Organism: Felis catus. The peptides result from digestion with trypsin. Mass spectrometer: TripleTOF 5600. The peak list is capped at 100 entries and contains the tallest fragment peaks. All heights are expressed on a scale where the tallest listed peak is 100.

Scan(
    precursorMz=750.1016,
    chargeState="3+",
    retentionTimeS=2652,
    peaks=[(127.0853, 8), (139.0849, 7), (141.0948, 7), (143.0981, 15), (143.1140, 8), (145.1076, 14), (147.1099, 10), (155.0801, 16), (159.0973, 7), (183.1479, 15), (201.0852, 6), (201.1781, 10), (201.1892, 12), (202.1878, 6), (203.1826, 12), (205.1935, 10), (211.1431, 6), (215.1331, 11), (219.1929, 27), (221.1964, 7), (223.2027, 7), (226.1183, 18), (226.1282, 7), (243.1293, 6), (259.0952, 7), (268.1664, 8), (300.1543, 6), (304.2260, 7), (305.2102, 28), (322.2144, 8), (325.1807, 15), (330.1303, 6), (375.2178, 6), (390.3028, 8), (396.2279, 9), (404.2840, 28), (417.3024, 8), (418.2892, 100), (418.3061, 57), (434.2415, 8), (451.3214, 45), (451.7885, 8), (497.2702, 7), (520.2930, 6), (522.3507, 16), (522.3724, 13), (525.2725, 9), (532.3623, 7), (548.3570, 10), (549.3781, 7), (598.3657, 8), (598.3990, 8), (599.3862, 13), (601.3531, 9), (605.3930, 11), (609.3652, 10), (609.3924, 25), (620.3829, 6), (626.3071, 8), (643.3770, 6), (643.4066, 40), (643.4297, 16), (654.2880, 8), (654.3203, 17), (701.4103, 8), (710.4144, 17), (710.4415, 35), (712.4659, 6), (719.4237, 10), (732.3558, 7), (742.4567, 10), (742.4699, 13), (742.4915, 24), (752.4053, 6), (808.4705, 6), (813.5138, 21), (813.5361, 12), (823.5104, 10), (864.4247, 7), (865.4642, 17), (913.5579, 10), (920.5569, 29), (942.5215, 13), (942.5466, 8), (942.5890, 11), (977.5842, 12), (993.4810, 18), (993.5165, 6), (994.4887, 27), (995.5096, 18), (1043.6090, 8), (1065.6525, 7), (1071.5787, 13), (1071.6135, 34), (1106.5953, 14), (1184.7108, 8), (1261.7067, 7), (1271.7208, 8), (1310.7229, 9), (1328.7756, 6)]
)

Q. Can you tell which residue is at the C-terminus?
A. K, that is, lysine.

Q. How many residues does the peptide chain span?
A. It has 16 residues.

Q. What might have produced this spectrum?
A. (+304.21)-LPQVAEEISGPLTSAK(+304.21)
Probability: 99%

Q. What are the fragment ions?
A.
ion	m/z
y1	451.32
y2	522.35
y3	609.39
y4	710.44
y5	823.51
y6	920.56
y7	977.58
b1	418.29
b3	643.41
b4	742.47
b5	813.51
b6	942.55
b7	1071.61
b9	1271.72
y6-H2O^2	451.79
b10-H2O	1310.72
a1	390.30
GPL internal	268.17
VAE internal	300.15
AEE internal	330.13
cleaved tag	305.21

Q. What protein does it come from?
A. Flotillin (FLOT1, A0ABI8A189), residues 361 to 376.

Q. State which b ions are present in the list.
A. b1, b3, b4, b5, b6, b7 and b9.

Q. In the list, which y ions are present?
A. y1, y2, y3, y4, y5, y6 and y7.